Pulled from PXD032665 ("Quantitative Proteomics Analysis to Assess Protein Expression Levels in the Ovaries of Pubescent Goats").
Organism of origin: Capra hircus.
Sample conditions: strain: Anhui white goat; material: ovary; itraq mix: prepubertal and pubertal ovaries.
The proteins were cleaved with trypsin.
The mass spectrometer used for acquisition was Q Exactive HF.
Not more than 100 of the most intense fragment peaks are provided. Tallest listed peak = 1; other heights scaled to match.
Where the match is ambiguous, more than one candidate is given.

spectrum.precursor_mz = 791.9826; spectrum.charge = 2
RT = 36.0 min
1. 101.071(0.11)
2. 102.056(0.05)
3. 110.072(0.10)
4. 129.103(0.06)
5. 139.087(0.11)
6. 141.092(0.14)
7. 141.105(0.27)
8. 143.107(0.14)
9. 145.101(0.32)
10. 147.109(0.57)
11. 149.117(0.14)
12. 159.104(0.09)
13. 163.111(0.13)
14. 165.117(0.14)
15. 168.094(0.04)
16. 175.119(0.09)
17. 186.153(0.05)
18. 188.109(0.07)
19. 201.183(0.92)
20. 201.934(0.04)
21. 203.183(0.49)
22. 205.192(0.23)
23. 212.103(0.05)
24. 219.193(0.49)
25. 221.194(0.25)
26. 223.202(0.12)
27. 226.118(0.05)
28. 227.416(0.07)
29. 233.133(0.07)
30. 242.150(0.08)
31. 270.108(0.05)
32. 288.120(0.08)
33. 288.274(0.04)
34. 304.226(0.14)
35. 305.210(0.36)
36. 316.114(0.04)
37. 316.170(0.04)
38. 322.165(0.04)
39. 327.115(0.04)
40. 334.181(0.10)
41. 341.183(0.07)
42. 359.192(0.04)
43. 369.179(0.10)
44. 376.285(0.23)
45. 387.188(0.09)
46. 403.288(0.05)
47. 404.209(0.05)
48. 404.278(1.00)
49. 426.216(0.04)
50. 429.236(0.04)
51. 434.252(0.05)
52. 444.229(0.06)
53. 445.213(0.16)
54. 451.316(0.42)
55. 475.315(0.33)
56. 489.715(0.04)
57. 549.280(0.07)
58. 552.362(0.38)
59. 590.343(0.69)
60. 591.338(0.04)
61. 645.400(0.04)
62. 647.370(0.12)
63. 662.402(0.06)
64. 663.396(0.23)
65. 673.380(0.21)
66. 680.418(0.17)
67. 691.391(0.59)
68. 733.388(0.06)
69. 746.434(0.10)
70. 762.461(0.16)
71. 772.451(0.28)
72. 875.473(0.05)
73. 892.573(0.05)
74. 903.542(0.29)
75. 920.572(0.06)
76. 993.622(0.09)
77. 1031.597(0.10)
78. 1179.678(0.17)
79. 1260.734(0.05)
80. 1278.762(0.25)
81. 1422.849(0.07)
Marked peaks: 451.32: y1+ +K[iTRAQ8plex], 552.36: y2+ +T, 680.42: y3+ +Q, 892.57: y5+ +VI, 993.62: y6+ +T, 1179.68: y8+ +AN[Deamidated], 404.28: b1+ +[iTRAQ8plex]-V, 475.32: b2+ +A, 590.34: b3+ +N[Deamidated], 691.39: b4+ +T, 903.54: b6+ +VI, 1031.60: b7+ +Q, 663.40: y3-NH3+, 673.38: b4-H2O+, 772.45: b5-H2O+, 376.29: a1+, 270.11: int. AN[Deamidated]T-H2O, 288.12: int. AN[Deamidated]T, 387.19: int. AN[Deamidated]TV, 429.24: int. N[Deamidated]TVI, 101.07: immonium Q, 305.21: intact tag
Top candidate: [iTRAQ8plex]-VAN[Deamidated]TVIQTK[iTRAQ8plex]
Probability correct: 0.99
Modified residues: an iTRAQ 8-plex tag on the N-terminus, deamidation on N3 and an iTRAQ 8-plex tag on K9
Formula: C56[13C]14H123N17[15N]2O21
Theoretical neutral mass: 1581.9551 Da
Precursor error: -2.8 ppm
Matched intensity: 44%
Bond coverage: 7 of 8
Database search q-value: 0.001
Order not fixed by the main ion series: V5-I6